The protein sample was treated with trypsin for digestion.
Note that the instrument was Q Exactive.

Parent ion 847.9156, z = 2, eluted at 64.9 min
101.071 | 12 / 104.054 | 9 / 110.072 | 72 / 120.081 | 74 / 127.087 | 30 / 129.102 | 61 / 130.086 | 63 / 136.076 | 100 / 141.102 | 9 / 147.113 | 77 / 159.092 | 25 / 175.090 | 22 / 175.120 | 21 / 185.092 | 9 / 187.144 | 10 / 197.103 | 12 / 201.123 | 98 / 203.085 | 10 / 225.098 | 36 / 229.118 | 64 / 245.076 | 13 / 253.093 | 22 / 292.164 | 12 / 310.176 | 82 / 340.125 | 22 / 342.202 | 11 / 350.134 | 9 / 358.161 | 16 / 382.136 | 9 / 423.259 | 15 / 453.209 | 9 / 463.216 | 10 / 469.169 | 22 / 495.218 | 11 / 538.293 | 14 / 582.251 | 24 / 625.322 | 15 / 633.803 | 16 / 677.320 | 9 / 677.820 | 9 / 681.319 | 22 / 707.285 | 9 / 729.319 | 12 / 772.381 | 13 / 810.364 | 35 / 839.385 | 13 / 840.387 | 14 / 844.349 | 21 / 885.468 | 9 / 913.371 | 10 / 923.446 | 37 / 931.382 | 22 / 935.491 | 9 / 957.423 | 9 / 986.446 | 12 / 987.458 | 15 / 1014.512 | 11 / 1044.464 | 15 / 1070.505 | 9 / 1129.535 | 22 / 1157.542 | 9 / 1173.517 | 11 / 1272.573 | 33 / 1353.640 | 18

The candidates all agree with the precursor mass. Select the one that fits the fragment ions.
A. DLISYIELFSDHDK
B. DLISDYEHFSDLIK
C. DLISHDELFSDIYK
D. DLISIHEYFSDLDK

Select C (DLISHDELFSDIYK). The matched b and y ions number 6 for A, 6 for B, 20 for C and 6 for D.

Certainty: firm, 99%
Peak labels: 136.076: Y immonium | 201.123: a2 | 310.176: y2 | 147.113: y1 | 120.081: F immonium | 110.072: H immonium | 229.118: b2 | 130.086: y1-17 | 129.102: y1-18 | 923.446: b8 | 225.098: int SH | 810.364: b7 | 1272.573: b11 | 340.125: int SHD | 253.093: int HD | 681.319: b6 | 1129.535: y9 | 469.169: int SHDE | 1353.640: y11 | 633.803: y10^2 | 358.161: int DEL | 423.259: y3 | 625.322: y5 | 538.293: y4 | 245.076: int DE | 772.381: y6 | 197.103: int SH-28 | 292.164: y2-18 | 495.218: int HDEL | 342.202: b3 | 1014.512: y8 | 463.216: int LFSD | 677.820: y11^2 M+1 | 677.320: y11^2 | 1157.542: b10 | 453.209: int ISHD | 382.136: int HDE | 350.134: int FSD | 1070.505: b9 | 885.468: y7